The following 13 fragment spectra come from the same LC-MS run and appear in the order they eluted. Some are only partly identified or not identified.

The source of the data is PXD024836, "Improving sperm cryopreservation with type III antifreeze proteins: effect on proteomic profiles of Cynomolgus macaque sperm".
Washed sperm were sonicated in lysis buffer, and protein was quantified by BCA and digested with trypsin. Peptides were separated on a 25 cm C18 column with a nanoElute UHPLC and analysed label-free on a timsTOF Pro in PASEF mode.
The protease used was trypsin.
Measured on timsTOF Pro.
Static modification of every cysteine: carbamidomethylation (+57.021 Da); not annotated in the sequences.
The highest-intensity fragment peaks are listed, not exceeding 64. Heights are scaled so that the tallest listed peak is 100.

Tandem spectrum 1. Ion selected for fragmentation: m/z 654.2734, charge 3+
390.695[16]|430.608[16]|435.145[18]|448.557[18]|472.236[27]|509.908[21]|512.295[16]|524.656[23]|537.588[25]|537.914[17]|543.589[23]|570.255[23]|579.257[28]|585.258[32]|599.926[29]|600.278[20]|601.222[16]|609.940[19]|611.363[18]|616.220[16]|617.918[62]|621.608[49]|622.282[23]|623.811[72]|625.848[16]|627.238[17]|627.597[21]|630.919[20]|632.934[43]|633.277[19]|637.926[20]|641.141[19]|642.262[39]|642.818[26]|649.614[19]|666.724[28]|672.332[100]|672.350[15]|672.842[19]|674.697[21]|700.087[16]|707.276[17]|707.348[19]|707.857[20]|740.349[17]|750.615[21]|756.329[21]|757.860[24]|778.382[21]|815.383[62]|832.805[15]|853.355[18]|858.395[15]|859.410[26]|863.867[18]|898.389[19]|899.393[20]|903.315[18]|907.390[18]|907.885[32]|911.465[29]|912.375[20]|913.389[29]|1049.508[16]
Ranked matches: {"M[Oxidation]STDS[Phospho]PPTHGQDVHVTR": "45%", "M[Oxidation]S[Phospho]TDSPPTHGQDVHVTR": "5%"}
Localization is not certain.
Observed mass: 1959.798 Da
Fragment assignments (best match): 512.295 -> y4, 611.363 -> y5, 621.608 -> precursor-H3PO4+++, 623.811 -> y11++, 666.724 -> b12-H2O++, 672.350 -> y12++, 858.395 -> y16-H3PO4++, 863.867 -> y15++, 898.389 -> y16-H2O++, 907.390 -> y16++, 907.885 -> y16++ 13C, 911.465 -> y8

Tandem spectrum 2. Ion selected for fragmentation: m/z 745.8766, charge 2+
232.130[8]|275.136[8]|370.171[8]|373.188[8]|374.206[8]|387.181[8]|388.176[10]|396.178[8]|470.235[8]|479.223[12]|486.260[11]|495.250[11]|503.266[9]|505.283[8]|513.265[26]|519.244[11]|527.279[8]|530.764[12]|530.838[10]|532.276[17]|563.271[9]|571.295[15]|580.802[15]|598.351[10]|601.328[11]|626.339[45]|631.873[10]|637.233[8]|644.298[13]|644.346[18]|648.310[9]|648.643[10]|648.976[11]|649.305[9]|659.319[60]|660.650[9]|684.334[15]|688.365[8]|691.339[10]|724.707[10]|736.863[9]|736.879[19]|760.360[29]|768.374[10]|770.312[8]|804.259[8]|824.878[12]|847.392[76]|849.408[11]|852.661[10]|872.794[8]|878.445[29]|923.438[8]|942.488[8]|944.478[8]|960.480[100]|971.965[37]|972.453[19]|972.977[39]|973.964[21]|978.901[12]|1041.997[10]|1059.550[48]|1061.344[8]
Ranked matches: {"TGTATVLSTPYSHR": "90%"}
Monoisotopic mass: 1489.7525 Da
Explained intensity: 42%
Bond coverage: 6 of 13
Observed mass: 1489.739 Da
Order not shown by the fragments: T1-A4, P10-R14
Fragment assignments: 232.130 -> a3, 513.265 -> b6-H2O, 580.802 -> y10++, 626.339 -> b7-H2O, 644.346 -> b7, 659.319 -> y5, 736.879 -> precursor-H2O++, 760.360 -> y6, 847.392 -> y7, 960.480 -> y8, 1059.550 -> y9

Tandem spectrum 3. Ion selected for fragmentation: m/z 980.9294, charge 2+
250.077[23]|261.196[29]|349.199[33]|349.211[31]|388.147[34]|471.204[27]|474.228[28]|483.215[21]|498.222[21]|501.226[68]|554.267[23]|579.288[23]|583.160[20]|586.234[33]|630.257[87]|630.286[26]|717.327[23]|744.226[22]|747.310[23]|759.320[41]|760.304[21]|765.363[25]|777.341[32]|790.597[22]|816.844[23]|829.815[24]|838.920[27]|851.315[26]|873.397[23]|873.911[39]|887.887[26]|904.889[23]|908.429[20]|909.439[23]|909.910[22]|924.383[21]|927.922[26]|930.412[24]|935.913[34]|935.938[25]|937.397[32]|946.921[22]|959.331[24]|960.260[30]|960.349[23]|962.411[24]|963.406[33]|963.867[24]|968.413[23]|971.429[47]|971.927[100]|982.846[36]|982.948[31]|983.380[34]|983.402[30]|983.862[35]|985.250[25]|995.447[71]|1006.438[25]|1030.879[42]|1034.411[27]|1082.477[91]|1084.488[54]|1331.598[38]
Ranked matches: none found
Observed mass: 1959.844 Da

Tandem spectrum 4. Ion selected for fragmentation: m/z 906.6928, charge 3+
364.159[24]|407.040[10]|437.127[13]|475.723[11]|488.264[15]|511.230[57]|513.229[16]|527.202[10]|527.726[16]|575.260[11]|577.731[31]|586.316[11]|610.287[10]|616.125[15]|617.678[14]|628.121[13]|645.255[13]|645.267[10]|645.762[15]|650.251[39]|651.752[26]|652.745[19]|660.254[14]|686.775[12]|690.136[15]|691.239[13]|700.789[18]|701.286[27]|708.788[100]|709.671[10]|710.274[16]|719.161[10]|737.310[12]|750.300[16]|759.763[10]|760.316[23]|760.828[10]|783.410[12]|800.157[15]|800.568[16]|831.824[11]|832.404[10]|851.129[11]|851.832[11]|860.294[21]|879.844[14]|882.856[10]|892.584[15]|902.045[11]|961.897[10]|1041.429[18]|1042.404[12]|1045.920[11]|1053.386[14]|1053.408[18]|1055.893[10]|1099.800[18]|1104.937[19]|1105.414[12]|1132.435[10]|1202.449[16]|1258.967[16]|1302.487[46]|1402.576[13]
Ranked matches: {"CGHPTEDQQTYVTCSDDNVFCGK": "85%"}
Monoisotopic mass: 2717.0792 Da
Explained intensity: 39%
Bond coverage: 9 of 22
Observed mass: 2717.057 Da
Order not shown by the fragments: C1-Q9, T13-C14, D16-N18, C21-K23
Fragment assignments: 364.159 -> y3, 511.230 -> y4, 527.202 -> b9++, 577.731 -> b10++, 610.287 -> y5, 650.251 -> b11-H2O++, 651.752 -> y11++, 701.286 -> y12++, 708.788 -> b12++, 750.300 -> b13-H2O++, 882.856 -> b15++, 1041.429 -> y9, 1053.408 -> b9, 1302.487 -> y11

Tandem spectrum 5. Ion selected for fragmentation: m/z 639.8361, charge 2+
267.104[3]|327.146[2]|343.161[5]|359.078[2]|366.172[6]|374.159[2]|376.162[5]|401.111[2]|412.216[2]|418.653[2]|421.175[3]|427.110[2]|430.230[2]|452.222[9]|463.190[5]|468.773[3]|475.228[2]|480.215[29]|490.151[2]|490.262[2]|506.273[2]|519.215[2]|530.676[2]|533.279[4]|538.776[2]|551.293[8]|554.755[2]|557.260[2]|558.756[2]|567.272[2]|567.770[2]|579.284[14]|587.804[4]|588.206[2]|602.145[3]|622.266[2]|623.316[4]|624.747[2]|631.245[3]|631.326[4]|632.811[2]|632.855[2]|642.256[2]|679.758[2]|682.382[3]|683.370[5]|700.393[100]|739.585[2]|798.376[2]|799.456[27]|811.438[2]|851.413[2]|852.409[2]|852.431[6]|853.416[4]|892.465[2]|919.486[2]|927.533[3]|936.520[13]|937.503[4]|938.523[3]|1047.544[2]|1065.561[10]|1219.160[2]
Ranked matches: {"NVEHVPLSLDR": "99%"}
Monoisotopic mass: 1277.6728 Da
Explained intensity: 69%
Bond coverage: 5 of 10
Observed mass: 1277.658 Da
Order not shown by the fragments: N1-V2, P6-L7, S8-R11
Fragment assignments: 343.161 -> b3, 366.172 -> VEH internal, 452.222 -> a4, 463.190 -> b4-NH3, 468.773 -> y8++, 480.215 -> b4, 490.262 -> y4, 533.279 -> y9++, 551.293 -> a5, 579.284 -> b5, 631.326 -> precursor-NH3++, 682.382 -> y6-H2O, 683.370 -> y6-NH3, 700.393 -> y6, 799.456 -> y7, 919.486 -> y8-NH3, 936.520 -> y8, 1047.544 -> y9-H2O, 1065.561 -> y9

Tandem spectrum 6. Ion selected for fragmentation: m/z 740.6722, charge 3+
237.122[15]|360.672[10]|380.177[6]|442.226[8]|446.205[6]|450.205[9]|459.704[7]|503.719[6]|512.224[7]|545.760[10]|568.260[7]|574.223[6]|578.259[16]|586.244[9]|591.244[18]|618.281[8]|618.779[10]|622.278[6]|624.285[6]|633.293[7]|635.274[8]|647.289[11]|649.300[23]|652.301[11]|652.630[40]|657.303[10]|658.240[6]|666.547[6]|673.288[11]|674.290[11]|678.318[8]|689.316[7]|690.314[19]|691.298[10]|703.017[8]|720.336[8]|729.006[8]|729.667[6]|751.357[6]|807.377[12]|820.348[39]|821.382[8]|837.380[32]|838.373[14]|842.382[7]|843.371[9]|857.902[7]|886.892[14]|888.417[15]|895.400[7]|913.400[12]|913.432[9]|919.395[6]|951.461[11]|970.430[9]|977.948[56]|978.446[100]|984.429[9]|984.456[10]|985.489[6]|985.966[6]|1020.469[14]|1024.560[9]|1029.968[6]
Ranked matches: unassigned
Observed mass: 2218.995 Da

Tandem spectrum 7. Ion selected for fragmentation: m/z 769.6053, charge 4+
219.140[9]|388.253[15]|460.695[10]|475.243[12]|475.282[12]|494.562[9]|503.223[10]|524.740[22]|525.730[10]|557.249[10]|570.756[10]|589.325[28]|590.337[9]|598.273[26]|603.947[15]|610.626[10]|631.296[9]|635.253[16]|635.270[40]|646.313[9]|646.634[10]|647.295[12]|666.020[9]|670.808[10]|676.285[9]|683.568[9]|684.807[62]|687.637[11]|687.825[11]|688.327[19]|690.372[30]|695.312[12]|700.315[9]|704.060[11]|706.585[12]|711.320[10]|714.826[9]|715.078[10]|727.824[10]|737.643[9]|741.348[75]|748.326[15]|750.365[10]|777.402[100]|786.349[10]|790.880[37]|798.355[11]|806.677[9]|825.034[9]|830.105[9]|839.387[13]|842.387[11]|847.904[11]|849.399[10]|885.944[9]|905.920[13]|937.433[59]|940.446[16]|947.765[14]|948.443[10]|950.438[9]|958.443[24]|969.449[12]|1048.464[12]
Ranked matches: {"AMPQNYQDSLGHEVIVNNQCSTNSLQK": "90%"}
Monoisotopic mass: 3074.4186 Da
Explained intensity: 32%
Bond coverage: 9 of 26
Observed mass: 3074.392 Da
Order not shown by the fragments: A1-M2, P3-I15, N17-Q19, L25-K27
Fragment assignments: 388.253 -> y3, 475.282 -> y4, 503.223 -> PQNY internal, 524.740 -> y9-NH3++, 589.325 -> y5, 647.295 -> y11++, 687.825 -> y12-H2O++, 690.372 -> y6, 777.402 -> y7, 842.387 -> b15++, 937.433 -> y8, 958.443 -> y25+++, 1048.464 -> y9-NH3

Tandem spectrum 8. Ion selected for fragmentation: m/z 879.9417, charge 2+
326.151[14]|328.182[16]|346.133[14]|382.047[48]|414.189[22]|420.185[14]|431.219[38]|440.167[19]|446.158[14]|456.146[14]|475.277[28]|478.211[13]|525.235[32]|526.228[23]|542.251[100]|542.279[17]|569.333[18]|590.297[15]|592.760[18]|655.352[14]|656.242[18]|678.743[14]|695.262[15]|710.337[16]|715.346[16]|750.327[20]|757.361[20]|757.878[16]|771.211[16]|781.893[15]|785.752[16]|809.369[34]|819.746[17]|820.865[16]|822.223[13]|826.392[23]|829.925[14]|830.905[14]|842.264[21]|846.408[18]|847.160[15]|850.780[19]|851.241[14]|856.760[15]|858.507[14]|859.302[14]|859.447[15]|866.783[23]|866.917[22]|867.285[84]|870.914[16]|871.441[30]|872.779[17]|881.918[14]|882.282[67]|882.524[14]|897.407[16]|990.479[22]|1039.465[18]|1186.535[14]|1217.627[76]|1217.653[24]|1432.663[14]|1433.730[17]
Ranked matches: not identified
Observed mass: 1757.869 Da

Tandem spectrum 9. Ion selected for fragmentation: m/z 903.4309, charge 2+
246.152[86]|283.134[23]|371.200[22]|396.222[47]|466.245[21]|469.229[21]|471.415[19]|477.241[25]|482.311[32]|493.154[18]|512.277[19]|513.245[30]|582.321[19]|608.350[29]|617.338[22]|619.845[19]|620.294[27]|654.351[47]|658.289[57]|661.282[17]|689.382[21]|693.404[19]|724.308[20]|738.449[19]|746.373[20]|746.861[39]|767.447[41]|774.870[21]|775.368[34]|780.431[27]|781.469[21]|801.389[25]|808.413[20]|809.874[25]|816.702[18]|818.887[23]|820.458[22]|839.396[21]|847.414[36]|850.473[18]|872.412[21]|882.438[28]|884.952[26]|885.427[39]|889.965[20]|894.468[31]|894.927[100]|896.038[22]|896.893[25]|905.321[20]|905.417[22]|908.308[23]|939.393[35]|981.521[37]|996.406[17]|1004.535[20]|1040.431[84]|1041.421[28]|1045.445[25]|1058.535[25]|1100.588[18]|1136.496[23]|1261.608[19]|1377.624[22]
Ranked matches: {"IGSGPQLLTHYYDDAR": "45%"}
Observed mass: 1804.847 Da
Fragment assignments: 246.152 -> y2, 396.222 -> GPQL internal, 746.373 -> y12++, 774.870 -> y13++, 775.368 -> y13++ 13C, 809.874 -> y14-NH3++, 850.473 -> b9-NH3, 894.927 -> precursor-NH3++, 939.393 -> y7, 1004.535 -> b10, 1040.431 -> y8, 1136.496 -> y9-NH3, 1377.624 -> y11-NH3

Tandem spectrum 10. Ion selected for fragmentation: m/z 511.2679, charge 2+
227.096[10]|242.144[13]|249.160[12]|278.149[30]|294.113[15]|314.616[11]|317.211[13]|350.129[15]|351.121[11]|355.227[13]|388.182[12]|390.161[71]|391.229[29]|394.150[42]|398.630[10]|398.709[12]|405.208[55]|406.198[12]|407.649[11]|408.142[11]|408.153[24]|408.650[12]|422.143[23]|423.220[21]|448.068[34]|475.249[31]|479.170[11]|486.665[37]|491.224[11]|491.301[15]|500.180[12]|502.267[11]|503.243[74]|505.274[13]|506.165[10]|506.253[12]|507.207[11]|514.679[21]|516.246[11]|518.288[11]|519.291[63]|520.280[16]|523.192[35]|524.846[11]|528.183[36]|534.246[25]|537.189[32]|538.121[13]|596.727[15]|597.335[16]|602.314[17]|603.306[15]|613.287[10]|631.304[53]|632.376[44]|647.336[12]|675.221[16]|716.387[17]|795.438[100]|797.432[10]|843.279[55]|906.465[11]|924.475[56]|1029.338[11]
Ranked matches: {"PEYLQLMK": "99%"}
Monoisotopic mass: 1020.5314 Da
Explained intensity: 46%
Bond coverage: 6 of 7
Observed mass: 1020.521 Da
Order not shown by the fragments: M7-K8
Fragment assignments: 278.149 -> y2, 390.161 -> b3, 391.229 -> y3, 405.208 -> YLQ internal, 475.249 -> a4, 502.267 -> precursor-H2O++, 503.243 -> b4, 518.288 -> YLQL internal, 519.291 -> y4, 534.246 -> EYLQ internal, 603.306 -> a5, 613.287 -> b5-H2O, 631.304 -> b5, 632.376 -> y5, 795.438 -> y6, 906.465 -> y7-H2O, 924.475 -> y7

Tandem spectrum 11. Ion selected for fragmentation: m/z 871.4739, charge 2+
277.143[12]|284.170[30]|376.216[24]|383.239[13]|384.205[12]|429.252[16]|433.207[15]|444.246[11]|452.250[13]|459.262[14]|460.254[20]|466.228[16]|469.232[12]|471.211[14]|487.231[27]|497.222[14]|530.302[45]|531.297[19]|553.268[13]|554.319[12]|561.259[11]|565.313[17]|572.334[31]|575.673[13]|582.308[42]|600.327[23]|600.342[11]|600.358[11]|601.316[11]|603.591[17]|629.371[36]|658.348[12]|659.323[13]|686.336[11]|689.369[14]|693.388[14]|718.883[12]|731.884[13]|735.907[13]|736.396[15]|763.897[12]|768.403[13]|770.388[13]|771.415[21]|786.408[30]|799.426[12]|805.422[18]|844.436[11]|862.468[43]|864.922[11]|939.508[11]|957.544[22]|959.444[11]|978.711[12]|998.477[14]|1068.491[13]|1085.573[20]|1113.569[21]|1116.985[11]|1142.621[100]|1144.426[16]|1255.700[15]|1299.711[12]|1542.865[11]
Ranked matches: {"VTASQLGQTNLVFVHK": "99%"}
Monoisotopic mass: 1740.9523 Da
Explained intensity: 39%
Bond coverage: 9 of 15
Observed mass: 1740.933 Da
Order not shown by the fragments: V1-T2, S4-Q5, G7-Q8, T9-L11, H15-K16
Fragment assignments: 284.170 -> y2, 383.239 -> y3, 469.232 -> b5-H2O, 530.302 -> y4, 572.334 -> a6, 582.308 -> b6-H2O, 600.342 -> b6, 629.371 -> y5, 735.907 -> y13++, 771.415 -> y14++, 862.468 -> precursor-H2O++, 957.544 -> y8, 1113.569 -> b11, 1142.621 -> y10, 1255.700 -> y11

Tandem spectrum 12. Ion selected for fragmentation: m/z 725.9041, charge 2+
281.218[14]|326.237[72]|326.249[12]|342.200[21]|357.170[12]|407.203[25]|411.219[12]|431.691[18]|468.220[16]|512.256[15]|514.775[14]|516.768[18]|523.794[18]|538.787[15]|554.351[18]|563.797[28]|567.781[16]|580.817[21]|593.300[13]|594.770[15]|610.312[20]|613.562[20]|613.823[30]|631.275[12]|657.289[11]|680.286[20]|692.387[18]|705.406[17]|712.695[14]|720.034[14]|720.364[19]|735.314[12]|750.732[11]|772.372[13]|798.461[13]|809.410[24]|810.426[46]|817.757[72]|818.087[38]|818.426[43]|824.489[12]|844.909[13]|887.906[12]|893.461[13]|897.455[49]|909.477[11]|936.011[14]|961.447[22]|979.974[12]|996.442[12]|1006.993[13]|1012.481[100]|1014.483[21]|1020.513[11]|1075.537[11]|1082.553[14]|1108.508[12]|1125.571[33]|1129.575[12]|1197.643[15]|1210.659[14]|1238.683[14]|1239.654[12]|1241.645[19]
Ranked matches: {"IVLLDSSLEYK[Carbamyl]K": "65%", "IVLLDSSLEYKK[Carbamyl]": "25%"}
Localization is not certain.
Observed mass: 1449.794 Da
Fragment assignments (best match): 326.237 -> b3, 342.200 -> LLD internal, 554.351 -> b5, 593.300 -> y4-NH3, 610.312 -> y4, 810.426 -> y6, 897.455 -> y7, 1012.481 -> y8, 1125.571 -> y9

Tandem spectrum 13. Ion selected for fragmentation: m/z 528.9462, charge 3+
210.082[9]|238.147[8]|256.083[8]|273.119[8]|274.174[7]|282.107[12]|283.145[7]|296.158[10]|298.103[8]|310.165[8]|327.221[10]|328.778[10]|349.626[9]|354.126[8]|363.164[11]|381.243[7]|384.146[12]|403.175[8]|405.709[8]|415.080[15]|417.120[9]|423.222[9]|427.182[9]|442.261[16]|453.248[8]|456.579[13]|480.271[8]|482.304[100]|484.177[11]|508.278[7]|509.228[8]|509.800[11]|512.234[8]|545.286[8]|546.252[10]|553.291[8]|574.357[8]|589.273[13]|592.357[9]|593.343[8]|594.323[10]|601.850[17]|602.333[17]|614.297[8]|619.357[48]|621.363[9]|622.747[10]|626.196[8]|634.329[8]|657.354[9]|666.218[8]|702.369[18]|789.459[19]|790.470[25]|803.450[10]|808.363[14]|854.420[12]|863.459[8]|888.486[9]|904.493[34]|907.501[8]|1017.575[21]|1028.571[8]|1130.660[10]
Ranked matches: {"DS[Dehydrated]AQALLDGLHPLPR": "45%", "D[Dehydrated]SAQALLDGLHPLPR": "40%"}
Localization is not certain.
Observed mass: 1583.817 Da
Fragment assignments (best match): 384.146 -> b4, 482.304 -> y4, 592.357 -> y11-H2O++, 602.333 -> y5-NH3, 619.357 -> y5, 789.459 -> y7, 904.493 -> y8, 1017.575 -> y9, 1130.660 -> y10